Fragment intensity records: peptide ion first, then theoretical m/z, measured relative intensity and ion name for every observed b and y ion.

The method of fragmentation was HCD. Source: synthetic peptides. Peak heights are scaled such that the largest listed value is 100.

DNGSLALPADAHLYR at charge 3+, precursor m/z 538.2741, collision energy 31
175.119 2 y1
230.077 12 b2
287.099 5 b3
294.666 1 y4 2+
330.185 4 y5 2+
338.182 2 y2
374.131 3 b4
387.698 3 y6 2+
423.217 3 y7 2+
451.266 4 y3
471.743 100 y8 2+
528.285 21 y9 2+
563.804 8 y10 2+
588.325 5 y4
620.346 4 y11 2+
659.362 7 y5
692.373 1 y13 2+
774.389 9 y6
845.426 9 y7
942.479 54 y8
1055.563 5 y9
1126.600 2 y10

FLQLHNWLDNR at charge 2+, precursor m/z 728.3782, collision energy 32
175.119 12 y1
261.160 30 b2
289.162 100 y2
389.218 49 b3
404.189 14 y3
477.731 29 y7 2+
502.302 7 b4
517.273 14 y4
534.273 10 y8 2+
598.302 15 y9 2+
639.361 13 b5
654.844 23 y10 2+
703.352 30 y5
753.404 11 b6
817.395 66 y6
939.484 6 b7
954.454 99 y7
1052.568 3 b8
1067.538 45 y8
1167.595 15 b9
1195.597 26 y9
1281.637 1 b10
1308.681 2 y10

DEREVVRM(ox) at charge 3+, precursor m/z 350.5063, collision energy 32
166.053 15 y1
245.077 6 b2
265.614 4 b4 2+
322.154 58 y2
401.178 40 b3
403.221 16 y6 2+
421.223 100 y3
467.742 7 y7 2+
520.291 8 y4
530.221 50 b4
629.289 8 b5

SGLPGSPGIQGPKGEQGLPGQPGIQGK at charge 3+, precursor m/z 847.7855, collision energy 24
145.061 3 b2
147.113 5 y1
204.134 5 y2
258.145 24 b3
332.193 8 y3
355.198 8 b4
412.219 7 b5
441.246 23 y9 2+
499.251 23 b6
599.351 30 y6
784.431 20 y8
824.444 16 y17 2+
830.936 11 b18 2+
881.484 87 y9
888.474 8 y18 2+
1022.053 64 y21 2+
1065.569 9 y22 2+
1094.079 20 y23 2+
1142.606 100 y24 2+

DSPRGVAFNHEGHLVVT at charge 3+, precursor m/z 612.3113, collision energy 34
110.071 13 H immonium
120.066 9 y1
203.066 1 b2
219.134 13 y2
257.124 1 b5 2+
342.177 1 b7 2+
456.220 1 b4
472.733 1 b9 2+
513.242 1 b5
541.262 4 b10 2+
576.793 1 y10 2+
605.784 11 b11 2+
612.310 7 b6
612.312 7 y11 2+
634.294 17 b12 2+
683.347 3 b7
702.824 100 b13 2+
759.366 24 b14 2+
808.900 7 b15 2+
830.416 2 b8
891.468 1 y8
944.458 4 b9
1081.517 2 b10
1152.580 1 y10
1210.560 2 b11
1267.581 2 b12

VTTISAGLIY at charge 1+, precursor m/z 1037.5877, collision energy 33
182.081 7 y1
201.123 49 b2
295.165 46 y2
302.171 70 b3
415.255 29 b4
502.287 22 b5
573.324 17 b6
630.346 100 b7
743.430 30 b8
856.514 3 b9

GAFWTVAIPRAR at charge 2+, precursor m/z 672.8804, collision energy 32
129.066 3 b2
175.119 54 y1
246.156 12 y2
276.134 51 b3
342.219 12 y6 2+
391.753 12 y7 2+
442.277 22 y8 2+
462.214 22 b4
499.310 76 y4
535.317 71 y9 2+
563.261 23 b5
608.851 69 y10 2+
612.394 33 y5
662.330 11 b6
683.431 92 y6
733.367 10 b7
782.500 61 y7
846.451 5 b8
883.547 100 y8
1069.626 30 y9
1099.605 12 b10
1170.642 16 b11